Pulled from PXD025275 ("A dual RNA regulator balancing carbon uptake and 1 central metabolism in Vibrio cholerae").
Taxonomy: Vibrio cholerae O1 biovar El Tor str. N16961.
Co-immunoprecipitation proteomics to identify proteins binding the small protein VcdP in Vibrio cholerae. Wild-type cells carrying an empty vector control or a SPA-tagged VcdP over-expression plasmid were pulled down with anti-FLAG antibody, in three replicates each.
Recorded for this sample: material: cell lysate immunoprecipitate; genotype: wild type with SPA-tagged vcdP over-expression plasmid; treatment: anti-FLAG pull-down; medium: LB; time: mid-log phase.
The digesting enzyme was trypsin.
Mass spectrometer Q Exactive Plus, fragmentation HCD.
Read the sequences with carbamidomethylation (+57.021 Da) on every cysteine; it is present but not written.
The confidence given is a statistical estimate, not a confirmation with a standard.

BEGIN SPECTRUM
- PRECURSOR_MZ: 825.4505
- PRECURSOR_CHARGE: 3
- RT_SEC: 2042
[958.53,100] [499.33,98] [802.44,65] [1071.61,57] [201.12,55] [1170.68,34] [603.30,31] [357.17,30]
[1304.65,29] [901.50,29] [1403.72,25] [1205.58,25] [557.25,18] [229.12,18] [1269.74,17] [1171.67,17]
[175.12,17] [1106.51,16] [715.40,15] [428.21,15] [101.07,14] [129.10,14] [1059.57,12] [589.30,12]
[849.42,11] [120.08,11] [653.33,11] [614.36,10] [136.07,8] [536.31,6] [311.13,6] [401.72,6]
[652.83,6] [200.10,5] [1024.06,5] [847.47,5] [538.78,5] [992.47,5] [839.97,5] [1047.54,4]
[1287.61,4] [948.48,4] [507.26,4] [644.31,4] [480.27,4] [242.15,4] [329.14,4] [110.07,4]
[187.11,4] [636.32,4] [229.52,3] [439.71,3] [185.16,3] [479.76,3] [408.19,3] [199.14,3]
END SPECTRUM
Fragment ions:
175.12  y1 +R
499.33  y4 +PVK
614.36  y5 +D
715.40  y6 +T
802.44  y7 +S
401.72  y7(2+)
901.50  y8 +V
958.53  y9 +G
479.76  y9(2+)
1071.61  y10 +L
536.31  y10(2+)
1170.68  y11 +V
1269.74  y12 +V
1024.06  y19(2+)
1059.57  y20(2+) +A
229.12  b2 +DI
357.17  b3 +Q
428.21  b4 +A
557.25  b5 +E
992.47  b9
1106.51  b10 +N
1205.58  b11 +V
603.30  b11(2+)
1304.65  b12 +V
652.83  b12(2+)
1403.72  b13 +V
1287.61  b12-17
644.31  b12-17(2+)
201.12  a2
187.11  int(VS)
199.14  int(VV)
200.10  int(QA)
242.15  int(IQ)
329.14  int(QAE)
408.19  int(GHNV)
101.07  imm Q
110.07  imm H
480.27  y9(2+) isotope
Possible sequences:
- DIQAELQGHNVVVLGVSTDPVKR - 99%
Modifications: none
Monoisotopic mass: 2473.3289 Da
Mass error: +0.3 ppm
Backbone bonds with an ion: 16 of 22
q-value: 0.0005
Source protein: thioredoxin-dependent peroxiredoxin (VC_2160, Q9KQ44)
Residues: 55-77
Protein's organism: Vibrio cholerae
Neutral mass: 2473.330 Da
Order not shown by the fragments: D1-I2, L6-H9, P20-K22